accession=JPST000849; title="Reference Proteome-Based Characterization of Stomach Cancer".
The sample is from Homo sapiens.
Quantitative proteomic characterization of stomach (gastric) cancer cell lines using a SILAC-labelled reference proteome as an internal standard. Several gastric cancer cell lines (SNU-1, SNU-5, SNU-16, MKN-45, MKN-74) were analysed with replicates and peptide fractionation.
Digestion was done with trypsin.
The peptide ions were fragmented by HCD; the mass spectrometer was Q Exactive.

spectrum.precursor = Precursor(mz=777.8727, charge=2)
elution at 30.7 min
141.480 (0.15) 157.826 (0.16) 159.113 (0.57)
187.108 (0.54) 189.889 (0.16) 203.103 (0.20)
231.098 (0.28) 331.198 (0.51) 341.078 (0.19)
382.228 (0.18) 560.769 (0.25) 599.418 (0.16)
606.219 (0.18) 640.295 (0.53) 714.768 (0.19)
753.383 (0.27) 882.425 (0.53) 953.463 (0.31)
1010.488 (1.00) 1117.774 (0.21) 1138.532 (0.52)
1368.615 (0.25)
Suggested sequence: SVTEQGAELSNEER[+6.0201] (confidence 0.99)
Modifications: a heavy SILAC label on R14
Formula: C55[13C]6H101N19O28
Explained intensity: 71%
Bonds covered: 7 of 13
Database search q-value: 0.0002
Protein: 14-3-3 protein zeta/delta (YWHAZ, P63104)
Protein positions: 28-41
Residues whose order the peaks leave open: S1-V2, T3-E4, S10-R14
Peak labels:
640.295,y5
753.383,y6
882.425,y7
953.463,y8
1010.488,y9
1138.532,y10
1368.615,y12
187.108,b2
560.769,y10-H2O²⁺
159.113,a2
203.103,int(TE-CO)
231.098,int(TE)